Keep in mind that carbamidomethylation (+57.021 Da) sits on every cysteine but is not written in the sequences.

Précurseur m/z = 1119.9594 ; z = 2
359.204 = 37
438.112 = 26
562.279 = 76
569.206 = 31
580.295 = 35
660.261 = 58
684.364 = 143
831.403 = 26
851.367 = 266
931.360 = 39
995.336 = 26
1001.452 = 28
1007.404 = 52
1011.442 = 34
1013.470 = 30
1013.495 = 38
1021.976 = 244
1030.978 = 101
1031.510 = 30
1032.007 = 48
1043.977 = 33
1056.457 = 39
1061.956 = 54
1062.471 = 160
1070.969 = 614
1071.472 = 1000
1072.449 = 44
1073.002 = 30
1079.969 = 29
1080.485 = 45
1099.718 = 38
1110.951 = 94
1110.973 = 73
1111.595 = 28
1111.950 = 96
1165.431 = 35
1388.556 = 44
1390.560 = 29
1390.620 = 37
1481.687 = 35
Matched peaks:
359.204  y3
562.279  b5-H3PO4
660.261  b5
684.364  y6
851.367  y7
1007.404  y17-NH3++
1070.969  prec-H3PO4++
1071.472  prec-H3PO4++ M+1
1110.951  prec-H2O++
1388.556  b12
1481.687  y14-H3PO4
Peptide candidates:
- HAQRS[+79.9663]PEASQTDS[+79.9663]PVESPR 0.55
- anything else 0.45
Measured neutral mass: 2237.904 Da

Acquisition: The sample was taken from Homo sapiens. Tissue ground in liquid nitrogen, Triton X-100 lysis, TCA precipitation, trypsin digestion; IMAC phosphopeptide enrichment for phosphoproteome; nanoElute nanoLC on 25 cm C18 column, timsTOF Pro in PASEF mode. Digestion: trypsin.